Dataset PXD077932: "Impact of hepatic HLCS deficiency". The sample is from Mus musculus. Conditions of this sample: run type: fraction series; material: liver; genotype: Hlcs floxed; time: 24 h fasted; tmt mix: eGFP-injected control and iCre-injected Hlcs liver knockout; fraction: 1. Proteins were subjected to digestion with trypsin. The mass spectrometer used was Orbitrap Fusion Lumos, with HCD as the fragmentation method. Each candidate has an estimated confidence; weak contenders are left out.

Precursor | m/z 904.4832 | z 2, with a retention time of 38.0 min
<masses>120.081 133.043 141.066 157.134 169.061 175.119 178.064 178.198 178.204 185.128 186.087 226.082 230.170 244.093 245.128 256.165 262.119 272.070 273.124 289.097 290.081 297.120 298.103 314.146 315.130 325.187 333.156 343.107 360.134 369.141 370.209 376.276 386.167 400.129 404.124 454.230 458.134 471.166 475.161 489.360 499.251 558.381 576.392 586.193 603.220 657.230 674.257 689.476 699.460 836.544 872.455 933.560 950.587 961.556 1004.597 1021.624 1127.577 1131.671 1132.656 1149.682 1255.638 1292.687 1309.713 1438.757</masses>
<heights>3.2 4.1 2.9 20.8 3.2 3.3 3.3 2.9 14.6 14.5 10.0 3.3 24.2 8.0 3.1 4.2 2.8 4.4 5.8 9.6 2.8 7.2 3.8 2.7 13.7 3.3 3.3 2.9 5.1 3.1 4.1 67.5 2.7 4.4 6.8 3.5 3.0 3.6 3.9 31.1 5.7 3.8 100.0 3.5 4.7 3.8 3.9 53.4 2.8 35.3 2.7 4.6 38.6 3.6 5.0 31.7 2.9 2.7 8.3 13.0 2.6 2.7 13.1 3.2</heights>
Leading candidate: AIANEC[Carbamidomethyl]QANFISIK[TMT6plex]
Confidence: confident
PTMs: carbamidomethylation on C6 and a TMT 6/10/11-plex tag on K14
Calculated monoisotopic mass: 1806.9501 Da
Precursor error: +1.0 ppm
Explained intensity: 85%
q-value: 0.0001
Species: Mus musculus
Measured neutral mass: 1806.952 Da
Stretches of unproven order: A1-I2
Fragment annotation:
imm F 120.081
imm C(cam) 133.043
a2 157.134
b2 185.128
internal-AN 186.087
internal-NE-18 226.082
whole tag 230.170
internal-NE 244.093
b3 256.165
internal-NF 262.119
internal-EC[Carbamidomethyl]-18 272.070
internal-C[Carbamidomethyl]Q 289.097
internal-EC[Carbamidomethyl] 290.081
internal-ANE-18 297.120
internal-QAN 314.146
internal-ANE 315.130
internal-ANF 333.156
internal-C[Carbamidomethyl]QA 360.134
b4 370.209
y1 376.276
internal-NEC[Carbamidomethyl] 404.124
internal-ANEC[Carbamidomethyl] 475.161
y2 489.360
b5 499.251
y3-18 558.381
y3 576.392
y4 689.476
y5 836.544
y6-17 933.560
y6 950.587
y7-17 1004.597
y7 1021.624
y8-18 1131.671
y8-17 1132.656
y8 1149.682
y9-17 1292.687
y9 1309.713
y10 1438.757